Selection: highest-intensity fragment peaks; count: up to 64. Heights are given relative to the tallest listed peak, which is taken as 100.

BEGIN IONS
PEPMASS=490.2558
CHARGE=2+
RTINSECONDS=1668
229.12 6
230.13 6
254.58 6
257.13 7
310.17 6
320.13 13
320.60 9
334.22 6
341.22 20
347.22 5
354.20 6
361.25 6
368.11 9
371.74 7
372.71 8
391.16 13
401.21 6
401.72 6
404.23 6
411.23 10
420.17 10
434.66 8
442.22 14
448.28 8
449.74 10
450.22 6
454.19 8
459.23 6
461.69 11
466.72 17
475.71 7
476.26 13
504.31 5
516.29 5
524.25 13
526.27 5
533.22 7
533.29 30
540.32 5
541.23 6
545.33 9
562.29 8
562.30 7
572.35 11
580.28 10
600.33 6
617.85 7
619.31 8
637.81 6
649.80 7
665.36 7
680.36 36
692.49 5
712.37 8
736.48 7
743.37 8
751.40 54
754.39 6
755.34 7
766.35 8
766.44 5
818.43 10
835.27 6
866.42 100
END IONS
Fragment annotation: 361.25 y3 +ITK, 533.29 y5 +GD, 680.36 y6 +F, 751.40 y7 +A, 866.42 y8 +D, 229.12 b2 +ID, 230.13 y4-NH3^2, 320.13 FGD internal, 391.16 DAFG internal
Ranking: {"IDAFGDITK": "99%"}
Monoisotopic mass: 978.5022 Da | Precursor mass error: -5.3 ppm | Matched intensity: 37% | Bonds covered: 5 of 8 | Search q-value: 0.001

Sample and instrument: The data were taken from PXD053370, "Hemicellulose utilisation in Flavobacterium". Source organism: Flavobacterium sp. F52. The protease used was trypsin. Instrument for these spectra: Orbitrap Fusion.